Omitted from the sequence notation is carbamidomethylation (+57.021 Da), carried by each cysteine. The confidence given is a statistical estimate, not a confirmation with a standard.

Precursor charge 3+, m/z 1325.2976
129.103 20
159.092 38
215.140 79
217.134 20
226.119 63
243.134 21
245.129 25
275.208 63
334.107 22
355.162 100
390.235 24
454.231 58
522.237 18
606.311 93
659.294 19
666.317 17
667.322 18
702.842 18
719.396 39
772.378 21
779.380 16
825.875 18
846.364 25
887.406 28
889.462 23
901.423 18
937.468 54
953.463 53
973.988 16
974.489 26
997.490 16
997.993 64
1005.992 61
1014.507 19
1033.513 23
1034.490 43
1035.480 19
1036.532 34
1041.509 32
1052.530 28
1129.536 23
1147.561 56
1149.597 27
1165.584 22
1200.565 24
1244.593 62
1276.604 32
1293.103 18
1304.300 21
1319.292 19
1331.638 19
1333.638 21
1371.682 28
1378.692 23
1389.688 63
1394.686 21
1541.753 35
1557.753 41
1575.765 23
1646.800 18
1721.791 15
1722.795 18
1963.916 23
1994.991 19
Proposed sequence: EIPFYNHLDFIWAM(+15.99)DAPQEVYNDIVSMISEDKK [65%]; else EIPFYNHLDFIWAMDAPQEVYNDIVSM(+15.99)ISEDKK [35%]
Too few site-determining ions to place the modification firmly.
Precursor neutral mass: 3972.871 Da
Assigned peaks for the first candidate: 129.103 [y1-H2O], 159.092 [imm(W)], 215.140 [a2], 217.134 [internal PF-CO], 226.119 [internal PQ], 243.134 [b2], 245.129 [internal PF], 275.208 [y2], 334.107 [internal AM(+15.99)D], 355.162 [internal PQE], 390.235 [y3], 454.231 [internal PQEV], 522.237 [internal PFYN], 606.311 [y5], 659.294 [internal PFYNH], 719.396 [y6], 772.378 [internal PFYNHL], 779.380 [b12-H2O(2+)], 901.423 [b7], 937.468 [y8], 997.993 [y17(2+)], 1014.507 [b8], 1033.513 [y18(2+)], 1036.532 [y9], 1129.536 [b9], 1244.593 [y31(3+)], 1276.604 [b10], 1293.103 [y22(2+)], 1319.292 [parent-H2O(3+)], 1371.682 [b11-H2O], 1378.692 [y12], 1389.688 [b11], 1541.753 [y13], 1557.753 [b12-H2O], 1575.765 [b12], 1646.800 [b13], 1994.991 [y17]

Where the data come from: Organism(s): Homo sapiens. The protease used was trypsin. Fragmented by HCD.